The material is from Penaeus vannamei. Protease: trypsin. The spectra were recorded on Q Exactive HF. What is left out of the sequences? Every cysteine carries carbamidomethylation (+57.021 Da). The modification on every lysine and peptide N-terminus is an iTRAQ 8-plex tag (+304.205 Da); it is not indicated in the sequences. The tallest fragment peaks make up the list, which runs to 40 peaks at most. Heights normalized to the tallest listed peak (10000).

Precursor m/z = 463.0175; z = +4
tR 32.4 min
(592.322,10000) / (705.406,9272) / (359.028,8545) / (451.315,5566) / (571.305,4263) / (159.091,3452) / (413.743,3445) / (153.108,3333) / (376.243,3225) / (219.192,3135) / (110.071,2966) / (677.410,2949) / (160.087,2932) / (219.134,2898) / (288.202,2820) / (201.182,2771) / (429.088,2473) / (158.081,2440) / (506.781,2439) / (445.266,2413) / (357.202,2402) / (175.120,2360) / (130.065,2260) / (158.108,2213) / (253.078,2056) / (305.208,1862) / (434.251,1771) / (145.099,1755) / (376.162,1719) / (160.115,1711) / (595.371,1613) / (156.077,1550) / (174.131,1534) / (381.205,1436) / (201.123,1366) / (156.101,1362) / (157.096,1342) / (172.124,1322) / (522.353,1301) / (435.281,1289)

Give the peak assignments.
y1 at 451.315, y3 at 595.371, b3(2+) at 357.202, b4(2+) at 413.743, b5(2+) at 506.781, b6(2+) at 571.305, b6(3+) at 381.205, immonium H at 110.071, immonium W at 159.091, tag ion at 305.208

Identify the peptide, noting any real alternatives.
#1 RDHLWELGSK, 99%

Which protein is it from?
Ligatin (C7M84_025542, A0A3R7QX09), residues 179 to 188.

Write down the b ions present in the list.
b3, b4, b5 and b6.

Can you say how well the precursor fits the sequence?
By calculation the m/z is 463.0190, which means an error of -3.2 ppm.